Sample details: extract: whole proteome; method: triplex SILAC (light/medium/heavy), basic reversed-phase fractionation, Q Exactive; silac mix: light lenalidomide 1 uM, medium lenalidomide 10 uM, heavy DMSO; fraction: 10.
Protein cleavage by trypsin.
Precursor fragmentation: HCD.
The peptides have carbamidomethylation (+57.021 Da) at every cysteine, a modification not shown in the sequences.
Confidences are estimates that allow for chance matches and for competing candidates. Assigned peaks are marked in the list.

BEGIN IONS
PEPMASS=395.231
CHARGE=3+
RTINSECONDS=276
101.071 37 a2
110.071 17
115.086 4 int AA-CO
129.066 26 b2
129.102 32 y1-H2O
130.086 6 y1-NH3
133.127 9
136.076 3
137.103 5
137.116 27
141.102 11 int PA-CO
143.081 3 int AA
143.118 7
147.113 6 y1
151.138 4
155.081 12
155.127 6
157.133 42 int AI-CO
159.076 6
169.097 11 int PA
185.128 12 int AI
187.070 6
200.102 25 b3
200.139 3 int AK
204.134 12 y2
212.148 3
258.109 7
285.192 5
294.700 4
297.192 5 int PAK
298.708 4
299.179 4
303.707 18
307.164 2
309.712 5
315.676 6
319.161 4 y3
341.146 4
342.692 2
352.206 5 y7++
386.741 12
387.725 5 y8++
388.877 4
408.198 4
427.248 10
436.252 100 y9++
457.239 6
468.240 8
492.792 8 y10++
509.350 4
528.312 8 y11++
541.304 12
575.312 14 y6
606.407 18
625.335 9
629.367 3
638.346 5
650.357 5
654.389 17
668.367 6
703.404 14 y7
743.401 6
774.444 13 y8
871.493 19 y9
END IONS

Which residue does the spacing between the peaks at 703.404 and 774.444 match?
The residue mass of alanine (A) is 71.037, which matches the gap of 71.040.

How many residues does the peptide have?
13 amino acid residues.

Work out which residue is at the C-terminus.
It is lysine (K).

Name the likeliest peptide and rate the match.
1) GAAIPAKGAKN[Deamidated]GK (prob. 99%)

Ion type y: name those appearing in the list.
y1, y2, y3, y6, y7, y8, y9, y10 and y11.

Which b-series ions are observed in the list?
b2 and b3.